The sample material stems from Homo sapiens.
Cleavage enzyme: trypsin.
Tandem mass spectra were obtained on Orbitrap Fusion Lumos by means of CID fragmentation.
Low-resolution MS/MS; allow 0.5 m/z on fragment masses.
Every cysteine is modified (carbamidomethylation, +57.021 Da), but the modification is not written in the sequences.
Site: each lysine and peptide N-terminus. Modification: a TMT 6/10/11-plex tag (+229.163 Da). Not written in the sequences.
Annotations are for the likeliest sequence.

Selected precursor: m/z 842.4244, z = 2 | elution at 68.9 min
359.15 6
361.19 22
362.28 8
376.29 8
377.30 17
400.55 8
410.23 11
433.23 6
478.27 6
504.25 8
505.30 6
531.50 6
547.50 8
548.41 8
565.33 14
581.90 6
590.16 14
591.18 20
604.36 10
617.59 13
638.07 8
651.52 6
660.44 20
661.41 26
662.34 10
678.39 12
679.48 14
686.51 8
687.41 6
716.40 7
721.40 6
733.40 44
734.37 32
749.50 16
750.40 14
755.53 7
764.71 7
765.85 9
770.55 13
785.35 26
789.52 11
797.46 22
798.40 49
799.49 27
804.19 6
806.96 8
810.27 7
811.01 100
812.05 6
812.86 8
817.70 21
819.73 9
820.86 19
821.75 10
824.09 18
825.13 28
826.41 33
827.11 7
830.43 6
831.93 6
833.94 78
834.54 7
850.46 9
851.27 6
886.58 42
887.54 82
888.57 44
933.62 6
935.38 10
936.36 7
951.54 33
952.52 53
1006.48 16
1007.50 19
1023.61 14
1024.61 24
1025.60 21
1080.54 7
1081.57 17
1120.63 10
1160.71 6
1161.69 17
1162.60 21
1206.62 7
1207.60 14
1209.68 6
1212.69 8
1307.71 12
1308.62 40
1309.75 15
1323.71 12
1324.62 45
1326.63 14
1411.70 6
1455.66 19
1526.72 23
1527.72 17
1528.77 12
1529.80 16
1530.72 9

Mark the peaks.
361.19 [y3 +SVR]; 604.36 [y5 +QD]; 733.40 [y6 +E]; 935.38 [y8 +SD]; 1006.48 [y9 +A]; 1206.62 [y11 +SL]; 1307.71 [y12 +T]; 377.30 [b1 +F]; 478.27 [b2 +T]; 565.33 [b3 +S]; 678.39 [b4 +L]; 749.50 [b5 +A]; 951.54 [b7 +SD]; 1080.54 [b8 +E]; 1323.71 [b10 +QD]; 716.40 [y6-17]; 830.43 [y7-18]; 547.50 [b3-18]; 660.44 [b4-18]; 933.62 [b7-18]; 721.40 [a5]; 936.36 [y8 isotope]

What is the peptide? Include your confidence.
FTSLASDEQDSVR - secure, 99%

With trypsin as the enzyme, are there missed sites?
No, none.

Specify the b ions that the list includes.
b1, b2, b3, b4, b5, b7, b8 and b10.

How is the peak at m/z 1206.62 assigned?
mz=1206.62; ion=y11; description=the last 11 residues (SLASDEQDSVR), charge 1+